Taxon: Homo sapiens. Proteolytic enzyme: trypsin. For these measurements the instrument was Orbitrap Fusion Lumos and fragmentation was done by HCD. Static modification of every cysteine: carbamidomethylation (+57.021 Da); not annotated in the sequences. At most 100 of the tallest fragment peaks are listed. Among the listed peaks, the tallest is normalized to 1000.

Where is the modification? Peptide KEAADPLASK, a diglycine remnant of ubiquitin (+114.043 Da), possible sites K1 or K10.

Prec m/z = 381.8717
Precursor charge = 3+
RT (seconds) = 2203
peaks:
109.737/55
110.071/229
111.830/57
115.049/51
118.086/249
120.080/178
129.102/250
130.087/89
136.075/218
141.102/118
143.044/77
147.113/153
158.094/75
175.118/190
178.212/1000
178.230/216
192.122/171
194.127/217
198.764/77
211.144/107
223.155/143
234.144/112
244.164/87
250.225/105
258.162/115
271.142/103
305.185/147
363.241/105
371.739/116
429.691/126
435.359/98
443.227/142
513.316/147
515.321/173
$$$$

The modified site is K1, giving K[+114.0429]EAADPLASK. Evidence: y1 at 147.113, y3 at 305.185 and y5 at 515.321. Fits K1. Does not fit K10.

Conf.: secure
Fragment ions: y1 147.113 | y2 234.144 | y3 305.185 | y5 515.321 | y5++ 258.162 | b3 443.227 | y1-H2O 129.102 | y1-NH3 130.087